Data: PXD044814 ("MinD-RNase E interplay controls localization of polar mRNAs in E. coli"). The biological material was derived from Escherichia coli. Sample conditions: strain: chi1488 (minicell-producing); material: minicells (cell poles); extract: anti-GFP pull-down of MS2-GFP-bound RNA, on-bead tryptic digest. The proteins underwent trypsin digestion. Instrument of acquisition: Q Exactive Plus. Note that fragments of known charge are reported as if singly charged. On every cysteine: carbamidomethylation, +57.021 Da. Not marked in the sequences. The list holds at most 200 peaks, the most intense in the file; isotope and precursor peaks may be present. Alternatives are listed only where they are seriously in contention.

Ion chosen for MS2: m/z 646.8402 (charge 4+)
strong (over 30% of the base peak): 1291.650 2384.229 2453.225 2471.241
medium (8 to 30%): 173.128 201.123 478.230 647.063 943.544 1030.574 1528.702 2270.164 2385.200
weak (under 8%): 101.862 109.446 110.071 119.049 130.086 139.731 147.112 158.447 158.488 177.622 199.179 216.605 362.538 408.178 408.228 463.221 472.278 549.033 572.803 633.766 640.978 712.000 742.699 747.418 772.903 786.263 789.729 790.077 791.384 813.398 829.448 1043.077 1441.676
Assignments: 147.112 [y1]; 747.418 [y7]; 943.544 [y9]; 472.278 [y9²⁺]; 1030.574 [y10]; 2270.164 [y21]; 2384.229 [y22]; 2471.241 [y23]; 201.123 [b2]; 130.086 [y1-NH3]; 2453.225 [y23-H2O]; 463.221 [b9-NH3²⁺]; 173.128 [a2]; 110.071 [imm H]
Likeliest peptide: ISNGEGVERVFQTHSPVVDSISVK
Chance of being right: 0.90
Mods: none
Chemical formula: C112H182N32O38
Monoisotopic mass: 2583.3293 Da
Precursor mass error: +0.9 ppm
Backbone bonds with an ion: 7 of 23
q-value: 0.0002
Species: Escherichia coli